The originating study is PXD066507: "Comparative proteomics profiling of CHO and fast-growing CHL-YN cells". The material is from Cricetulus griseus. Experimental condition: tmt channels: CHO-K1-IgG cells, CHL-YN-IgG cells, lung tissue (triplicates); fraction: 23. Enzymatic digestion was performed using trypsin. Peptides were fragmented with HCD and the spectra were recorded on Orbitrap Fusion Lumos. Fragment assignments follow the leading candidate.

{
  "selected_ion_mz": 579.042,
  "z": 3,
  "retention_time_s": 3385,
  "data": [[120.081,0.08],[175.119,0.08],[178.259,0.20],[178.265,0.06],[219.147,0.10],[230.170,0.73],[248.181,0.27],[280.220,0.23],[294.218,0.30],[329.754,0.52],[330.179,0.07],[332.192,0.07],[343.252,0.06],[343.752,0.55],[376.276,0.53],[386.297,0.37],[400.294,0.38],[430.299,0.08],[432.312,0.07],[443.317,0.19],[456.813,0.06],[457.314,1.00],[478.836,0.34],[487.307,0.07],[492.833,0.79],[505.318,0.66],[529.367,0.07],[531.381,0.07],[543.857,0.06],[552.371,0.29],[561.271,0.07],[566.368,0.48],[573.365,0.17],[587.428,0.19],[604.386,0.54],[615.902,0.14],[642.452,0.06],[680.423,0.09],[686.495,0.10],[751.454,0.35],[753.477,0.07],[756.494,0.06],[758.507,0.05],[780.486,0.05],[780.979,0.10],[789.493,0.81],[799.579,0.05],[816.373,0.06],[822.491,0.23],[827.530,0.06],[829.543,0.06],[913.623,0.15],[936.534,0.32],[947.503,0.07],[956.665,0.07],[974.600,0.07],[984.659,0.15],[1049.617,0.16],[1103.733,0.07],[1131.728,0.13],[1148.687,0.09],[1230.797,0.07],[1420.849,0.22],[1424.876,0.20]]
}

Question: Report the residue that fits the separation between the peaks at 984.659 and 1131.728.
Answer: The gap amounts to 147.069; the matching residue is phenylalanine (F) at residue mass 147.068.

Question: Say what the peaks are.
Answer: b4++ (457.314), b5++ (492.833), whole tag (230.170), y2 (505.318), b2++ (343.752), y3 (604.386), y1 (376.276), b6++ (566.368), b3++ (400.294), y4 (751.454), y6 (936.534), b1++ (294.218), y5 (822.491), b1 (587.428), precursor-NH3+++ (573.365), y7 (1049.617), b4 (913.623), b5 (984.659), b7++ (615.902), b6 (1131.728), b2 (686.495), y8 (1148.687), b8++ (680.423), immonium F (120.081), a6 (1103.733), a5 (956.665), y2-H2O (487.307), b7 (1230.797), b3 (799.579)

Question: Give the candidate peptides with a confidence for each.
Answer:
1. [TMT6plex]-K[TMT6plex]VINAFVEK[TMT6plex], very strong

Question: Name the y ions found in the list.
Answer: y1, y2, y3, y4, y5, y6, y7 and y8.

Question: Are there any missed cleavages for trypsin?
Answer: Missed cleavage count: 1; located after K1.

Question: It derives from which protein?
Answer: Alpha-1-antitrypsin (Serpina1, G3I296), residues 174 to 182.